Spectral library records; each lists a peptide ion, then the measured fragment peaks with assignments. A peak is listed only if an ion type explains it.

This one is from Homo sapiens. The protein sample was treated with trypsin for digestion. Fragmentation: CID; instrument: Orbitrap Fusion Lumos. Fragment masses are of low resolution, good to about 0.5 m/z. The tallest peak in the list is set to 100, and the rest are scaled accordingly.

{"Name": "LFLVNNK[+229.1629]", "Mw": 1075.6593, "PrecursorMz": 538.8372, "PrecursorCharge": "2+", "peak_mz": [604.4,530.2,703.5,408.8,374.3,473.4,490.4,376.3,261.2,445.4,816.6,587.4,233.2,570.4,684.4,701.4,605.4,559.4,588.3], "i": [100,56,47,45,40,37,27,26,25,19,15,13,11,7,7,7,4,3,2], "annotation": ["y3+","p-H2O++","y4+","y5++","b3+","b4+","y2+","y1+","b2+","a4+","y5+","b5+","a2+","b5-NH3+","b6-NH3+","b6+","y3+ isotope","a5+","b5+ isotope"]}
Reliability: 0.99

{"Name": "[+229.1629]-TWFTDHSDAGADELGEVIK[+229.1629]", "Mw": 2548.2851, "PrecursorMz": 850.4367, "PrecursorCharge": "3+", "peak_mz": [888.8,981.9,767.8,774.5,489.4,588.4,376.3,917.3,610.5,674.6,775.5,710.2,646.1,1030.9,887.6,717.5,831.8,880.3,490.4,1016.6,835.9,552.9,589.4,1259.8,718.6,758.6,881.5,1131.7,665.5,1260.8,1219.6,765.5,1330.8], "i": [100,94,80,79,52,34,32,31,31,29,27,26,25,22,20,20,20,18,13,13,12,11,11,11,9,9,7,7,7,6,5,5,5], "annotation": ["b14++","b16++","b12++","y5+","y2+","y3+","y1+","b15++","b8++","b10++","y5+ isotope","b11++","b9++","b17++","y6+","y4+","b13++","b5+","y2+ isotope","y7+","y14++","b7++","y3+ isotope","y10+","y4+ isotope","b12-H2O++ or y13-NH3++","b5+ isotope","y8+","b10-H2O++","y10+ isotope","b8+","b4+","y11+"]}
Reliability: 0.99

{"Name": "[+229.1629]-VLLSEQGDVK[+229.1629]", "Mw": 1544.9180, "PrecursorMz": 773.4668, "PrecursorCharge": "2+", "peak_mz": [1071.7,475.4,991.6,1217.8,555.5,442.4,1104.7,329.3,376.3,642.6,764.7,899.6,647.5,1170.7,904.6,301.3,758.5,753.6,743.6,757.5,1072.7,956.6,643.4,590.5,527.5,974.6,1218.7,886.6,871.7,992.7], "i": [100,97,54,42,38,35,35,24,23,23,23,20,19,19,15,10,9,9,9,5,5,5,5,5,4,4,3,3,3,3], "annotation": ["b8+","y2+","y7+","y9+","b3+","b2+","y8+","b1+","y1+","b4+","p-H2O++","b6+","y4+","b9+","y6+","a1+","y5-NH3+","b5-H2O+","a5+","y5-H2O+","b8+ isotope","b7+","b4+ isotope","y3+","a3+","y7-NH3+","y9+ isotope","y6-H2O+","a6+","y7+ isotope"]}
Reliability: 0.99